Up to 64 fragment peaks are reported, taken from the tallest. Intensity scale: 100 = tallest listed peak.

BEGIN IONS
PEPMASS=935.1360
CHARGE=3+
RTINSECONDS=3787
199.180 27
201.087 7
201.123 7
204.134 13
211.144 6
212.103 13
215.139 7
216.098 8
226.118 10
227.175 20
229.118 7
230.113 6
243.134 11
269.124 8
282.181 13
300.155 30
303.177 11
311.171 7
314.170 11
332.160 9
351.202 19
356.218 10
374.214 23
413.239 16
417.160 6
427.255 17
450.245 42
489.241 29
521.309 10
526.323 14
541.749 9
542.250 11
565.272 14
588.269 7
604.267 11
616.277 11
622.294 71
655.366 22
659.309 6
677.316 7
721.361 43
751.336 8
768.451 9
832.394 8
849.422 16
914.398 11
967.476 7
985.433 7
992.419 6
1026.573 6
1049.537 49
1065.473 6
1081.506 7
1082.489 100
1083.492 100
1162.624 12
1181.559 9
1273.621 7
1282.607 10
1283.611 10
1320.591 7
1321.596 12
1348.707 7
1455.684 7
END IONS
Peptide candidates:
#1 LIEAVELGEQNGSDWLLSQVGDFQR, near certain, 99%
Molecular formula: C123H191N33O42 | Theoretical neutral mass: 2802.3824 Da | Precursor mass error: +1.3 ppm | Bond coverage: 15 of 24 | Protein match: Exported protein (VSAL_I0883, B6EHY9) | Position in protein: 684-708 | Species: Aliivibrio salmonicida
Peak labels: a_2 (199.18); b_2 (227.18); internal EAV (300.16); y_2 (303.18); internal IEA (314.17); b_3 (356.22); internal IEAV (413.24); b_4 (427.26); y_3 (450.25); b_5 (526.32); y_4 (565.27); y_5 (622.29); b_6 (655.37); y_6 (721.36); b_7 (768.45); y_7-17 (832.39); y_7 (849.42); y_9 (1049.54); y_10 (1162.62); y_11 (1348.71); b_14 (1455.68)

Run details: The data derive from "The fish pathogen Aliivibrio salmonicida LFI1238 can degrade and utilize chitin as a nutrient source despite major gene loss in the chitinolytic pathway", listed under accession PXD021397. Species of origin: Aliivibrio salmonicida LFI1238. Digestion protease: trypsin. Recorded with HCD fragmentation (instrument: Q Exactive).